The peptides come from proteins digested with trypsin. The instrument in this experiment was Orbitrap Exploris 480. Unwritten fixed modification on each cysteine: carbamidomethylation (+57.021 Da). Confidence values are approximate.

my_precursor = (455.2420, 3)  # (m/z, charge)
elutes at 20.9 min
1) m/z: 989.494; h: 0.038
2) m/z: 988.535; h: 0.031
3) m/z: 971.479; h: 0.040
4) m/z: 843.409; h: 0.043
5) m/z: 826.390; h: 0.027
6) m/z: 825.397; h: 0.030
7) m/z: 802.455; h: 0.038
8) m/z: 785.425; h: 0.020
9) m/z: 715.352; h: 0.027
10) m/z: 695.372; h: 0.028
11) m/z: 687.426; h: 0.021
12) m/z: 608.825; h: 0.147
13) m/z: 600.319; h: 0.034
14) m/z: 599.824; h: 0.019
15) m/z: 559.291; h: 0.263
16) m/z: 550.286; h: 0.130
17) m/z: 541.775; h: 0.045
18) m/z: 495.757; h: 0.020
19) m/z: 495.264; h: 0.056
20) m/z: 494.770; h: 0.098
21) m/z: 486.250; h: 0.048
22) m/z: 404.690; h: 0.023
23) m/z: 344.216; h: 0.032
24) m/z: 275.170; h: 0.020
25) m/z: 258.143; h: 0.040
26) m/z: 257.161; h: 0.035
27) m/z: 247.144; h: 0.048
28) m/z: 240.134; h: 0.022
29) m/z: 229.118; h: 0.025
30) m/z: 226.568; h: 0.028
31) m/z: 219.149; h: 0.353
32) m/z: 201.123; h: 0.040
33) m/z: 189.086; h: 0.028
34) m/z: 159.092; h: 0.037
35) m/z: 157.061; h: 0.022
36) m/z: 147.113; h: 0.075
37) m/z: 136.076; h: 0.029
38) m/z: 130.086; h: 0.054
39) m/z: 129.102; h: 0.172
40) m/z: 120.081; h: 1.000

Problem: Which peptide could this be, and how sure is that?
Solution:
* FVEWDRKQQK [confident]

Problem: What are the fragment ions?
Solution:
147.113: y1
275.170: y2
687.426: y5
344.216: y5++
802.455: y6
988.535: y7
494.770: y7++
559.291: y8++
608.825: y9++
247.144: b2
129.102: y1-H2O
130.086: y1-NH3
257.161: y2-H2O
258.143: y2-NH3
785.425: y6-NH3
550.286: y8-H2O++
599.824: y9-H2O++
219.149: a2
201.123: int VE-CO
229.118: int VE
120.081: F immonium
159.092: W immonium

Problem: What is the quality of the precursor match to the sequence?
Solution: We calculate m/z 455.2421, so the error is -0.2 ppm.

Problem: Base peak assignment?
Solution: Assignment for m/z 120.081: F immonium, i.e. the immonium ion of phenylalanine.